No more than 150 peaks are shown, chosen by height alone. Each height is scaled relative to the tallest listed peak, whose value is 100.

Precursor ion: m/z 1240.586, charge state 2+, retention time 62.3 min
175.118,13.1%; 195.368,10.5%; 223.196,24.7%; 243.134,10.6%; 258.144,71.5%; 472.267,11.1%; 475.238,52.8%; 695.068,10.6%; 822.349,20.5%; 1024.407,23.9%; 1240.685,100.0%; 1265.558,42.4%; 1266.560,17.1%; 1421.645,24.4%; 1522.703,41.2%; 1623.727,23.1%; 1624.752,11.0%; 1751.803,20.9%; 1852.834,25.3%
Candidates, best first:
#1 SGILEQTGATTGVLQSDTMDHYR: very strong
PTMs: none; Intensity explained: 70%; Bond coverage: 11 of 22; From protein: Acidic fibroblast growth factor intracellular-binding protein (Fibp, Q9JI19); Protein's organism: Mus musculus; Neutral mass: 2479.157 Da; Stretches of unproven order: S1-I3, L4-Q6, G8-A9, G12-V13, L14-Q15, S16-D17, T18-D20, H21-Y22
Fragment assignments: 175.12 y1, 475.24 y3, 822.35 y6, 1024.41 y8, 1265.56 y10, 1421.65 y12, 1522.70 y13, 1623.73 y14, 1751.80 y16, 1852.83 y17, 258.14 b3, 243.13 internal LE, 1266.56 y10 isotope

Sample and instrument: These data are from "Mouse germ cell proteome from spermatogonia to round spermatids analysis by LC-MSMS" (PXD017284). The sample comes from Mus musculus. Sample details: material: male germ cells; fraction: fraction 2. Digestion: trypsin. Spectra were recorded on Q Exactive HF using HCD fragmentation.